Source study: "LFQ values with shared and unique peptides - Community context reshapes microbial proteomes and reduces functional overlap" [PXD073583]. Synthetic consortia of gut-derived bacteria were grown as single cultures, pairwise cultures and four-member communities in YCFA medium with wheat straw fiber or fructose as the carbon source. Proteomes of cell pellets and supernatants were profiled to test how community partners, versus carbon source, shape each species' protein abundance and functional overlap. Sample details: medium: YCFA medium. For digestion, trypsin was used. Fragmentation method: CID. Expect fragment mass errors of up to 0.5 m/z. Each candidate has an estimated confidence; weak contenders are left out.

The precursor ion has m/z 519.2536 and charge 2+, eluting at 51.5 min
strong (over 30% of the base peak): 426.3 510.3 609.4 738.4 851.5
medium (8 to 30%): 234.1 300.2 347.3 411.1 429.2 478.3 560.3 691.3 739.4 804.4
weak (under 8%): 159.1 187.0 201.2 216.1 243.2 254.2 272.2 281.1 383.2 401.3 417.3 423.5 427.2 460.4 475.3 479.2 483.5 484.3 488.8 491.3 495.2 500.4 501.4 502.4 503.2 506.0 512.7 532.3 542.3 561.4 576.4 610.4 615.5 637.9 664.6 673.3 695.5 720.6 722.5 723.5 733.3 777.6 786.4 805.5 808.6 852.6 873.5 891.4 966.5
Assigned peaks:
m/z 234.1: y2 +SK
m/z 347.3: y3 +L
m/z 478.3: y4 +M
m/z 609.4: y5 +M
m/z 738.4: y6 +E
m/z 851.5: y7 +I
m/z 426.3: y7(2+)
m/z 966.5: y8 +D
m/z 187.0: b2 +AD
m/z 300.2: b3 +I
m/z 429.2: b4 +E
m/z 560.3: b5 +M
m/z 691.3: b6 +M
m/z 804.4: b7 +L
m/z 891.4: b8 +S
m/z 411.1: b4-H2O
m/z 542.3: b5-H2O
m/z 673.3: b6-H2O
m/z 786.4: b7-H2O
m/z 272.2: a3
m/z 401.3: a4
m/z 532.3: a5
m/z 510.3: prec-H2O(2+)
m/z 479.2: y4+i
m/z 561.4: b5+i
m/z 610.4: y5+i
m/z 739.4: y6+i
m/z 805.5: b7+i
m/z 852.6: y7+i
Possible identities:
1. ADIEMMLSK (prob. 99%)
Elemental formula: C43H76N10O15S2
Calculated monoisotopic mass: 1036.4933 Da
Precursor error: -0.6 ppm
Explained intensity: 86%
Bond coverage: 8 of 8
Protein: Cobalamin synthesis protein cobW C-terminal domain-containing protein (SAMN02745229_00430, A0A1M5SXG7)
Protein positions: 375-383
Species: Butyrivibrio fibrisolvens
Measured neutral mass: 1036.493 Da
Order not fixed by the main ion series: none